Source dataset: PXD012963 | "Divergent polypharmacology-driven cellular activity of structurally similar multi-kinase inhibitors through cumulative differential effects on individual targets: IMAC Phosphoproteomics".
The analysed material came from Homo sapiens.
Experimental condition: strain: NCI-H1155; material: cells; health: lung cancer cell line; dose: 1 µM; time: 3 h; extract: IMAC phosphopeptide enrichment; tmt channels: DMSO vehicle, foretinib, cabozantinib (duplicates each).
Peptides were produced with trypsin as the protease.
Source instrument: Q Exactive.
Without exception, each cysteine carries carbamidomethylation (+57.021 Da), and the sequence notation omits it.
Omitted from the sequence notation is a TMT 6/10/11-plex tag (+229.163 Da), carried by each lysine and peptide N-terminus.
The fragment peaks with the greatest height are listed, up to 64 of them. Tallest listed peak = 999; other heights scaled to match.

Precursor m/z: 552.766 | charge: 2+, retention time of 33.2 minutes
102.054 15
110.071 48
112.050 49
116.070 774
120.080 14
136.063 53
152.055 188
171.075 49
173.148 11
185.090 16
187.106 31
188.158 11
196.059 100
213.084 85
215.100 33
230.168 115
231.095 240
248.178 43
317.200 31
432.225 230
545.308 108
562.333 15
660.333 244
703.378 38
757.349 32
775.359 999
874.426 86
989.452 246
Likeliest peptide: SDLDDVDP
Confidence: 0.99
PTMs: only the fixed ones
Formula: C43[13C]4H74N9[15N]O20
Monoisotopic mass: 1103.5185 Da
Intensity explained: 83%
Cleavages seen: 7 of 7
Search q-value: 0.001
Annotation: 116.070 (y1) | 231.095 (y2) | 317.200 (b1) | 432.225 (b2) | 545.308 (b3) | 660.333 (b4) | 775.359 (b5) | 874.426 (b6) | 989.452 (b7) | 213.084 (y2-H2O) | 757.349 (b5-H2O) | 187.106 (internal DV-CO) | 215.100 (internal DV) | 230.168 (intact tag)